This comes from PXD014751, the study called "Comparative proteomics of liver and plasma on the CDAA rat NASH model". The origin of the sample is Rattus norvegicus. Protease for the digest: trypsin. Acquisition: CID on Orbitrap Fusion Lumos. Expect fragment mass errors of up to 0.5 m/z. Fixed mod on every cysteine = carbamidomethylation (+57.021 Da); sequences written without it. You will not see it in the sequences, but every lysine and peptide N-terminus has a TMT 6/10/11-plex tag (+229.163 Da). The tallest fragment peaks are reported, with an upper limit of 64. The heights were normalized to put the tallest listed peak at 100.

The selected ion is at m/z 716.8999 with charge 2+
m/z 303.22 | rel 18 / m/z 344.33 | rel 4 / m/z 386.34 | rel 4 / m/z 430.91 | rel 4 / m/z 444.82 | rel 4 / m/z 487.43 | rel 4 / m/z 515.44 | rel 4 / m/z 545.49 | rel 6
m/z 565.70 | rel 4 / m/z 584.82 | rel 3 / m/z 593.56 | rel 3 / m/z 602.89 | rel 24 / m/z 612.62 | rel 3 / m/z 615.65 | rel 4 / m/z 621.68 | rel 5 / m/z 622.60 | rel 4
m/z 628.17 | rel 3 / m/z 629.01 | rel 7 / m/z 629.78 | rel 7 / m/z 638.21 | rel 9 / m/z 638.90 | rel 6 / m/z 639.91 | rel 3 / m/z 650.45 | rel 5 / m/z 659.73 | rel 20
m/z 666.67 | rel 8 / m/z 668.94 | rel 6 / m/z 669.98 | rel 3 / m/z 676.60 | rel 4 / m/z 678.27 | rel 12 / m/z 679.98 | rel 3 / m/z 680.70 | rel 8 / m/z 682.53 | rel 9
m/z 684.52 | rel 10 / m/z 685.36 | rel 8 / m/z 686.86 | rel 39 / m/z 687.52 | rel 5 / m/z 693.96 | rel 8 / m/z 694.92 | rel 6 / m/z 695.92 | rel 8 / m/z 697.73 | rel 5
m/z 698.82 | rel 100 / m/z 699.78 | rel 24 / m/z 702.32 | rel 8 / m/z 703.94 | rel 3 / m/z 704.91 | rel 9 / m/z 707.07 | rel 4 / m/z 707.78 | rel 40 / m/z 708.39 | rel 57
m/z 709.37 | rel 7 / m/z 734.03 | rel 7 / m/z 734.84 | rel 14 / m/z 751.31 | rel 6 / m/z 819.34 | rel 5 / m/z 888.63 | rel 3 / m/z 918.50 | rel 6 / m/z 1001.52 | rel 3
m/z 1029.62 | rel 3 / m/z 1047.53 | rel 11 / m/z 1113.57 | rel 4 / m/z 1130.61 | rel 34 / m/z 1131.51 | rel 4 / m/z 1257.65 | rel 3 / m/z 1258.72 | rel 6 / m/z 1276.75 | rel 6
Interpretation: REVHHIEQR
Estimated confidence: 99%
Mods: only the fixed ones
Molecular formula: C58[13C]4H102N21[15N]O17
Share of listed intensity explained: 27%
Bonds covered: 8 of 8
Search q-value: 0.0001
Source protein: Peroxisomal bifunctional enzyme (Ehhadh, P07896)
Position in protein: 603-611
Species: Rattus norvegicus
Specificity: one end was not made by the enzyme
Order not shown by the fragments: none
Peak annotations: y2 (303.22), y5 (682.53), y6 (819.34), y7 (918.50), y8 (1047.53), b1 (386.34), b4 (751.31), b5 (888.63), b6 (1001.52), b7 (1130.61), b8 (1258.72), y8-H2O (1029.62), b7-NH3 (1113.57), a2 (487.43), prec-H2O^2 (708.39), b7 isotope (1131.51)